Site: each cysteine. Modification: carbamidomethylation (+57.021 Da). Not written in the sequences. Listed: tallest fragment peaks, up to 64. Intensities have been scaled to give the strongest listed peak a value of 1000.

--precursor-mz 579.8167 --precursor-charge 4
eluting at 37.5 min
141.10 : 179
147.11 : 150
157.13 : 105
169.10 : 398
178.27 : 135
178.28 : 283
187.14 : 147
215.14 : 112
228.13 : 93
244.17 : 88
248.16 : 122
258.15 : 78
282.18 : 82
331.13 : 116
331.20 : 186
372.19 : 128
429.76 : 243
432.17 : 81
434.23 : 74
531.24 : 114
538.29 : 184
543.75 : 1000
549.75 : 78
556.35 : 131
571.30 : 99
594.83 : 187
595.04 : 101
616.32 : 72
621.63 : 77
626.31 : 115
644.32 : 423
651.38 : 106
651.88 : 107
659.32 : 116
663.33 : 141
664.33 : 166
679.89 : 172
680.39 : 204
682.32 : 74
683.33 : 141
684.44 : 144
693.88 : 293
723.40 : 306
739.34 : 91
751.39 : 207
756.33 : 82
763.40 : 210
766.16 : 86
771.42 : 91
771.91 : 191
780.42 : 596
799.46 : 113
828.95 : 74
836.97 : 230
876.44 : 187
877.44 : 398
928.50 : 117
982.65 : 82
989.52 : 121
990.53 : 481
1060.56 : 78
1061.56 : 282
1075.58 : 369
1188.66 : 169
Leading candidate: ITSDQVINSGLIFEDKPKPSK, probability 99%
Modifications: none
Molecular formula: C103H170N26O34
Theoretical neutral mass: 2315.2373 Da
Error: +0.2 ppm
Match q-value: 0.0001
From protein: Centrosome and spindle pole-associated protein 1 (CSPP1, Q1MSJ5)
Location: 606-626
Taxon: Homo sapiens
Neutral mass: 2315.238 Da
Order not fixed by the main ion series: I1-T2, S3-V6, P17-K18, P19-S20
Annotated peaks: 147.11 -> y1, 187.14 -> a2, 215.14 -> b2, 258.15 -> int(SGL), 331.13 -> int(SDQ), 331.20 -> y3, 372.19 -> int(INSG), 432.17 -> int(TSDQ), 538.29 -> y9++, 556.35 -> y5, 594.83 -> y10++, 626.31 -> b6-H2O, 644.32 -> b6, 651.38 -> y11++, 651.88 -> y11++ isotope, 679.89 -> y12++, 680.39 -> y12++ isotope, 684.44 -> y6, 723.40 -> y13++, 771.42 -> y14-H2O++, 771.91 -> y14-NH3++, 780.42 -> y14++, 799.46 -> y7, 836.97 -> y15++, 928.50 -> y8, 1075.58 -> y9, 1188.66 -> y10

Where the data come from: Species in the dataset: Homo sapiens and Mus musculus. Recorded for this sample: genotype: JMJD5 wild type. Enzyme used for proteolysis: trypsin. These are HCD spectra acquired on Orbitrap Fusion Lumos.